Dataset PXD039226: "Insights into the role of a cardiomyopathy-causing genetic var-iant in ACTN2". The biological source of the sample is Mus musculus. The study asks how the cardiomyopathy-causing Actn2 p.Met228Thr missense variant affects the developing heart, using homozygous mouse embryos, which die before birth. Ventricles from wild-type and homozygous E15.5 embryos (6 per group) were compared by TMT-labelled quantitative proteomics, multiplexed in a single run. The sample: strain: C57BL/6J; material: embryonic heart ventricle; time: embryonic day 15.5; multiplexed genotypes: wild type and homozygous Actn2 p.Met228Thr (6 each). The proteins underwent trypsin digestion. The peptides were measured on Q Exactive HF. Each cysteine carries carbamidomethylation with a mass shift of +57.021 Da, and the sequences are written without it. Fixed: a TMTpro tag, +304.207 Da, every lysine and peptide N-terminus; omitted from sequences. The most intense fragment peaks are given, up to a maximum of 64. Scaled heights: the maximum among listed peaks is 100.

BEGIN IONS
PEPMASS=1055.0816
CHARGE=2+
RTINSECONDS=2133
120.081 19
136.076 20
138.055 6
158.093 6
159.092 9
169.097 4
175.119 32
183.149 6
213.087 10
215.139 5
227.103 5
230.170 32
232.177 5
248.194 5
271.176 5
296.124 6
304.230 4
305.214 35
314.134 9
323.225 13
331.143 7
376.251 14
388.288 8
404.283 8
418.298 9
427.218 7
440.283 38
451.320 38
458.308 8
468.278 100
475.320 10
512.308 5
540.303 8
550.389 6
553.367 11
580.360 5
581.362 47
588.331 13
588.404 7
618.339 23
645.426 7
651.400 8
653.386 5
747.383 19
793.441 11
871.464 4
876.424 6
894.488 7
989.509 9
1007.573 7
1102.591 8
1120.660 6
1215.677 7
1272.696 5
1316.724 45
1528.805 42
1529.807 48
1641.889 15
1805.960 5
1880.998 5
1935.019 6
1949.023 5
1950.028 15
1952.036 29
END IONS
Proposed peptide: YLPDTLLLEECGLLR - very high
PTMs: only the fixed ones
Molecular formula: C89[13C]7H158N20[15N]2O28S
Calculated monoisotopic mass: 2108.1512 Da
Mass error: -1.2 ppm
Matched intensity: 65%
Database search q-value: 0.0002
Taxon: Mus musculus
Order not shown by the fragments: P3-D4, G12-L14
Peak identities:
175.119 → y1
458.308 → y4
618.339 → y5
747.383 → y6
876.424 → y7
989.509 → y8
1102.591 → y9
1215.677 → y10
1316.724 → y11
1528.805 → y13
1641.889 → y14
468.278 → b1
581.362 → b2
793.441 → b4
894.488 → b5
1007.573 → b6
1120.660 → b7
158.093 → y1-NH3
271.176 → y2-NH3
440.283 → a1
553.367 → a2
213.087 → internal PD
215.139 → internal TL
296.124 → internal PDT-H2O
314.134 → internal PDT
331.143 → internal CGL
427.218 → internal LPDT
540.303 → internal PDTLL
653.386 → internal PDTLLL
136.076 → imm Y
305.214 → whole tag
1529.807 → y13 isotope